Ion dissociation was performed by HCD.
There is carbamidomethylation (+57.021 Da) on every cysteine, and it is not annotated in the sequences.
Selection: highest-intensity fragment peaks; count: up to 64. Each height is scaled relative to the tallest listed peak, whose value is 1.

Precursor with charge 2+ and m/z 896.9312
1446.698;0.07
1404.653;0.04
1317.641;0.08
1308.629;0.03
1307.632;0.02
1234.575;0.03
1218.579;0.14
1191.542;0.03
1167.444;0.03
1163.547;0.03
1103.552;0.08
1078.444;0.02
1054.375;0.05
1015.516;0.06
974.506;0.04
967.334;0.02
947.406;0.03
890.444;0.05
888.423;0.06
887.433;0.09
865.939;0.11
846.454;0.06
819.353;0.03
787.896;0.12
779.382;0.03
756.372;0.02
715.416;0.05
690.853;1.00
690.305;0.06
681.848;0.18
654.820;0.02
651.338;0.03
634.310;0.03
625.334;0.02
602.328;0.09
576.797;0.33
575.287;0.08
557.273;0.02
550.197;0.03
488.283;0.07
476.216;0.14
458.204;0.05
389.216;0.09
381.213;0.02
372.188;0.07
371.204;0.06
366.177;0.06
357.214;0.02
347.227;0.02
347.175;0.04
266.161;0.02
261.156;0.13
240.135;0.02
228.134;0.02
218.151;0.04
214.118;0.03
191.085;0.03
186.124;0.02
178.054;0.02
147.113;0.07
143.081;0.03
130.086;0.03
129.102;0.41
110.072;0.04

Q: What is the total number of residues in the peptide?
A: 15 residues.

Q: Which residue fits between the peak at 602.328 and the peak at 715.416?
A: The distance between the peaks is 113.088, which fits the residue mass of leucine or isoleucine (L/I), 113.084.

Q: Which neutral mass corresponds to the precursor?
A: Neutral mass: 1791.848 Da; formula: (m/z − 1.00728) × 2.

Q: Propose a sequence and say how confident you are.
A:
* SMKEVDEQMLNVQNK [0.99]

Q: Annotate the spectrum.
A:
129.102,y1-18
130.086,y1-17
147.113,y1
191.085,a2
261.156,y2
347.175,b3
357.214,internal KEV
371.204,y3-18
372.188,y3-17
389.216,y3
458.204,b4-18
476.216,b4
488.283,y4
557.273,b5-18
575.287,b5
602.328,y5
690.305,b6
715.416,y6
779.382,y13-17^2+
787.896,y13^2+
819.353,b7
846.454,y7
888.423,p-17^2+
947.406,b8
974.506,y8
1078.444,b9
1103.552,y9
1163.547,a10
1191.542,b10
1218.579,y10
1317.641,y11
1404.653,b12
1446.698,y12